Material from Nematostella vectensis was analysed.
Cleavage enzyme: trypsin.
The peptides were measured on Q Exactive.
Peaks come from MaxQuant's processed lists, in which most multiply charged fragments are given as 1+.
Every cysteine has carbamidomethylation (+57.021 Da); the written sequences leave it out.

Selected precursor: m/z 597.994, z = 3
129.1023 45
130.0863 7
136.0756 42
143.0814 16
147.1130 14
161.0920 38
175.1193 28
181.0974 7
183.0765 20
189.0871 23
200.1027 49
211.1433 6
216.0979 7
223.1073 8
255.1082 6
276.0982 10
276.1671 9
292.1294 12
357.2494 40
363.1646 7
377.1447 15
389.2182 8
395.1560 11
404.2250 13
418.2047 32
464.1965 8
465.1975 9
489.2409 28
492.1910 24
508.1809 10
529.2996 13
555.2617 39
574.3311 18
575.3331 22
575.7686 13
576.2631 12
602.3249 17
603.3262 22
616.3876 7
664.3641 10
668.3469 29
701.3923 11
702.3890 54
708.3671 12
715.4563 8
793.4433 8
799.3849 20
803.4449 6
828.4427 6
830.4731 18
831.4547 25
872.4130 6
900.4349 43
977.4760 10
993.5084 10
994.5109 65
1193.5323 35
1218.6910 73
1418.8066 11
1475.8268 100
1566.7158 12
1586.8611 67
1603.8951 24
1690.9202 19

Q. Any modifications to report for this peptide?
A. No, none to report.

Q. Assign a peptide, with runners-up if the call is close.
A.
- TSQGSLPYKDVMKPLK, 0.99

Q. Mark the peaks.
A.
m/z 1475.83: y13
m/z 1218.69: y10
m/z 1586.86: y14-NH3
m/z 129.10: y1-H2O
m/z 136.08: Y immonium
m/z 357.25: y3
m/z 161.09: a2
m/z 1603.90: y14
m/z 189.09: b2
m/z 1690.92: y15
m/z 830.47: y7
m/z 147.11: y1
m/z 1418.81: y12
m/z 701.39: y12-NH3++
m/z 793.44: y14-H2O++
m/z 389.22: int(PYK)
m/z 715.46: y6
m/z 130.09: y1-NH3
m/z 616.39: y5